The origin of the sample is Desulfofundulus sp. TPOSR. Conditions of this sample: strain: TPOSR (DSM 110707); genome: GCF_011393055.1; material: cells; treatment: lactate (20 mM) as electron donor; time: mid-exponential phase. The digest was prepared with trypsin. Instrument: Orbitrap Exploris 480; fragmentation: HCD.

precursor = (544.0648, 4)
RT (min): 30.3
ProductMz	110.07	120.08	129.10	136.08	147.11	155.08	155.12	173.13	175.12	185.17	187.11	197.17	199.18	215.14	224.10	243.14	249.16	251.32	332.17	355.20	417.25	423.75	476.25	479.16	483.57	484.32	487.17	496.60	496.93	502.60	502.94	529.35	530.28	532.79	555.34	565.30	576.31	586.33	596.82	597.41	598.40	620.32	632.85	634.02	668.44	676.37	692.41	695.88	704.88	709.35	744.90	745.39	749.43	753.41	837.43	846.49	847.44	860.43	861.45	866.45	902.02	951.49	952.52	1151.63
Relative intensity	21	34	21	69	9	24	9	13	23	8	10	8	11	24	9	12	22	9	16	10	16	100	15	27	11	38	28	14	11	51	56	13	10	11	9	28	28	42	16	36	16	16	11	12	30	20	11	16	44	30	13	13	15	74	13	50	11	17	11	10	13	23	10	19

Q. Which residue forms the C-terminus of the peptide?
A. Arginine (R).

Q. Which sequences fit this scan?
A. KIEIIAPGSLSLNKYEIER
Assignment confidence: 0.99

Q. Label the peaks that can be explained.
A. 136.08 = immonium Y, 155.08 = PG internal, 175.12 = y1, 215.14 = IE-CO internal, 243.14 = IE internal, 355.20 = PGSL internal, 417.25 = y3, 476.25 = y7^2, 484.32 = b4, 502.60 = y13^3, 502.94 = y13^3 iso1, 532.79 = y8^2, 555.34 = b11^2, 576.31 = y9^2, 586.33 = b16^3, 597.41 = b5, 632.85 = y10^2, 668.44 = b6, 676.37 = y11^2, 695.88 = y12-H2O^2, 704.88 = y12^2, 709.35 = y5, 744.90 = y13-NH3^2, 753.41 = y13^2, 902.02 = y16^2, 951.49 = y7, 1151.63 = y9

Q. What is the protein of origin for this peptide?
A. Uncharacterized protein (SAMN02745219_02005, A0A1M6HG52, Desulfofundulus thermosubterraneus), residues 106 to 124.

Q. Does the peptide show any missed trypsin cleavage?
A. 2 (after K1 and K14).

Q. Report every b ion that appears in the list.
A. b4, b5, b6, b11 and b16.